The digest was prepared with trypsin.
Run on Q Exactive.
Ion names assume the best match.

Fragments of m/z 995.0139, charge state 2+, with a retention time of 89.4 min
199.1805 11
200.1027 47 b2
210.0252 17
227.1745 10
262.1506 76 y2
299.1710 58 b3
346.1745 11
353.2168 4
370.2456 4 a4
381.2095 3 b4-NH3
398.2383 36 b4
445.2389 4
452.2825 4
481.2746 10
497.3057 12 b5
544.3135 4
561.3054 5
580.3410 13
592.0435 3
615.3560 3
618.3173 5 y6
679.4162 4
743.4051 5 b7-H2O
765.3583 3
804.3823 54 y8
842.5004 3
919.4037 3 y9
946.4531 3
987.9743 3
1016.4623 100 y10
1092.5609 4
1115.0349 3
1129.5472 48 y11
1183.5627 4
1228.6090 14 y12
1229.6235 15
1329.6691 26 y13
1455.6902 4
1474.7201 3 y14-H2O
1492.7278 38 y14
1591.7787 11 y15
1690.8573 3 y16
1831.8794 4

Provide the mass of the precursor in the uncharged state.
1988.013 Da, from (m/z − 1.00728) × 2.

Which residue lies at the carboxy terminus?
Arginine (R).

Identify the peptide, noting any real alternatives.
AQVVVYTVLPDGEAVADSR [firm, 99%]

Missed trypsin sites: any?
The peptide contains none.

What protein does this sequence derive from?
Alpha-2-macroglobulin isoform X1 (LOC106612540, A0ABM3FAX4), residues 545 to 563.

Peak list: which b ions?
b2, b3, b4 and b5.

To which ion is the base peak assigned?
The signal at m/z 1016.4623 is annotated y10: the last 10 residues (PDGEAVADSR), charge 1+.